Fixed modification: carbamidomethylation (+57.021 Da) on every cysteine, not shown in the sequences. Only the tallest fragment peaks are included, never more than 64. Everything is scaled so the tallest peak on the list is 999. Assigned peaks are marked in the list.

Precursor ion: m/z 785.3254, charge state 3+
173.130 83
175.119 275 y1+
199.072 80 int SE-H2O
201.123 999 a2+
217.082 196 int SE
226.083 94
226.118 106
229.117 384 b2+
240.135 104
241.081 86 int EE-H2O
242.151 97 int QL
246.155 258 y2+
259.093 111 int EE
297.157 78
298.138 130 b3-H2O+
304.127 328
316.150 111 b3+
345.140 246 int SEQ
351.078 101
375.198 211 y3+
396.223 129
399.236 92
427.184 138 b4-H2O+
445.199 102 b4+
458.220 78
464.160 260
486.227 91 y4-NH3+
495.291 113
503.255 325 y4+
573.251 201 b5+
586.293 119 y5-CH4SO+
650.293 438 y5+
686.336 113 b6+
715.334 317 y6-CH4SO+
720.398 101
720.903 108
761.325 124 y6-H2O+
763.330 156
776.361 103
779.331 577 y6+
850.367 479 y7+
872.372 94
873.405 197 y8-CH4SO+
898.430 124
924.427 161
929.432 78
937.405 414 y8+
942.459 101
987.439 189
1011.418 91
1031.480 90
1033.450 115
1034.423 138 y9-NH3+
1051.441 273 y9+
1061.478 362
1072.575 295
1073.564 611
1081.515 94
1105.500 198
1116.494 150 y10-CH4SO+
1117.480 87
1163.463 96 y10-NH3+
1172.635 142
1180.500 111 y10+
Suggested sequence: DLSEQLDDEEENSAEM[+15.9949]QEAR, almost certain
Precursor error: +1.9 ppm; Matched intensity: 61%; Cleavages seen: 15 of 19; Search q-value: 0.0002; Residues the ladder does not order: D1-L2, D7-E10

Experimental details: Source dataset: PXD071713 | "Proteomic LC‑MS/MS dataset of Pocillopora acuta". In terms of species, the sample is from Pocillopora acuta. The study asks which coral proteins change at the onset of metamorphosis, from swimming planula to the metamorphosis-committed settler (stage 4). Pools of larvae from distinct brooding Pocillopora acuta parent colonies were sampled at both stages to consider maternal carry-over effects. Sample conditions: material: whole larvae (pool of 10); time: stage 4 settler. The digestion used trypsin. Instrument = Q Exactive HF; fragmentation = HCD.